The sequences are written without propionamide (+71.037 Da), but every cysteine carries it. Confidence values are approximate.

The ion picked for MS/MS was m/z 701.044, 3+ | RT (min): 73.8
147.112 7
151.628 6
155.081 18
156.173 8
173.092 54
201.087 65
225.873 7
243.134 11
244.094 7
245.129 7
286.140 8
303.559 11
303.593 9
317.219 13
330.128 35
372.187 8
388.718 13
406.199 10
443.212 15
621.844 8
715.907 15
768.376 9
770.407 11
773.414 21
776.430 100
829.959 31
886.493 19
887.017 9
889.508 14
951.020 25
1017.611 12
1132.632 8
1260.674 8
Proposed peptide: AEELLDGIQDKIPSFQGLK [99%]
Elemental formula: C94H153N23O31 | Intensity explained: 83% | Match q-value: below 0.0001 | Residues whose order the peaks leave open: A1-E2, G7-I8, P13-Q16, G17-L18
Peak labels:
147.112 7 y1+
151.628 6 ?
155.081 18 ?
156.173 8 ?
173.092 54 a2+
201.087 65 b2+
225.873 7 ?
243.134 11 internal-EL
244.094 7 internal-QD
245.129 7 ?
286.140 8 internal-LDG
303.559 11 ?
303.593 9 ?
317.219 13 y3+
330.128 35 b3+
372.187 8 internal-QDK
388.718 13 y7++
406.199 10 ?
443.212 15 b4+
621.844 8 y11-H2O++
715.907 15 y13++
768.376 9 ?
770.407 11 ?
773.414 21 y14++
776.430 100 y7+
829.959 31 y15++
886.493 19 y16++
887.017 9 ?
889.508 14 y8+
951.020 25 y17++
1017.611 12 y9+
1132.632 8 y10+
1260.674 8 y11+

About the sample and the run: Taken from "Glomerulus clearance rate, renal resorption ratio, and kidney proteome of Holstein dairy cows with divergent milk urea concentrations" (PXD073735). Organism of origin: Bos taurus. Conditions of this sample: strain: German Holstein; material: kidney cortex and medulla; medium: total mixed ration, 15% crude protein. The protease here was trypsin. Measurements were performed with Q Exactive HF as the instrument.